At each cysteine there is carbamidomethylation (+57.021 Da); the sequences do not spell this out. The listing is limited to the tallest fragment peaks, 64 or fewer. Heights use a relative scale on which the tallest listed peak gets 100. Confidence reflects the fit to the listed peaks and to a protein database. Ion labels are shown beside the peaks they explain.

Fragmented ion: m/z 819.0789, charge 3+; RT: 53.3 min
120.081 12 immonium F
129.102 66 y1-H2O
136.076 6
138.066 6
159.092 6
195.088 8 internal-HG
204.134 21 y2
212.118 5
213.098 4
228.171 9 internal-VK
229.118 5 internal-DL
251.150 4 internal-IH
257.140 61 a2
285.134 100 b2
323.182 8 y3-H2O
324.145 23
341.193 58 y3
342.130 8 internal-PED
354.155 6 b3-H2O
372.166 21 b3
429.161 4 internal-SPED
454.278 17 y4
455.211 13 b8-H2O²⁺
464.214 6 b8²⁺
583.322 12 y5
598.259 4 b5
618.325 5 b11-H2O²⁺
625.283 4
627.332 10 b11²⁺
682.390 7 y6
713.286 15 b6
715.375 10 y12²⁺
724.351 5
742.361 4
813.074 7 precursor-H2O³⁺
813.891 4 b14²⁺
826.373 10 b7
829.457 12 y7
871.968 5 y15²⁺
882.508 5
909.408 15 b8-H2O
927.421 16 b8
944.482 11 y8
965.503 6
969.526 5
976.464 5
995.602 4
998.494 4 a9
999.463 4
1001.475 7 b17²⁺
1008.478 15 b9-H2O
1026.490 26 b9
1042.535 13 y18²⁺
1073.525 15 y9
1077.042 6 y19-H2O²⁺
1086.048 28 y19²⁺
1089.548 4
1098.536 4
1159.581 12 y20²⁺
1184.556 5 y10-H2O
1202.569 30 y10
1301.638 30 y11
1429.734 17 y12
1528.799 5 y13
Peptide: HFSPEDLTVKVQ[+0.9840]EDFVEIHGK
How sure: 99%
Also possible: none
Modifications: deamidation on Q12 | Molecular formula: C111H167N27O36 | Theoretical neutral mass: 2454.2067 Da | Precursor mass error: +3.3 ppm | Explained intensity: 88% | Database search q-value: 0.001 | Protein: Alpha-crystallin A chain (CRYAA, P02470) | Protein positions: 79-99 | Precursor neutral mass: 2454.215 Da | Order not fixed by the main ion series: P4-E5, G20-K21

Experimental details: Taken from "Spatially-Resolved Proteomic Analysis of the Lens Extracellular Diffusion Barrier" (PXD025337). Material from Bos taurus was analysed. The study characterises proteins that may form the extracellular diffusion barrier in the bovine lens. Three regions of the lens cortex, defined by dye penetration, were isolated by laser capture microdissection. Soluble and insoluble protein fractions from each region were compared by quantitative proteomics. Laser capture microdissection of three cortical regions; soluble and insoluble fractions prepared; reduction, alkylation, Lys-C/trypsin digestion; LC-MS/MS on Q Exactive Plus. Digestion enzyme: trypsin. For these measurements the instrument was Q Exactive Plus and fragmentation was done by HCD.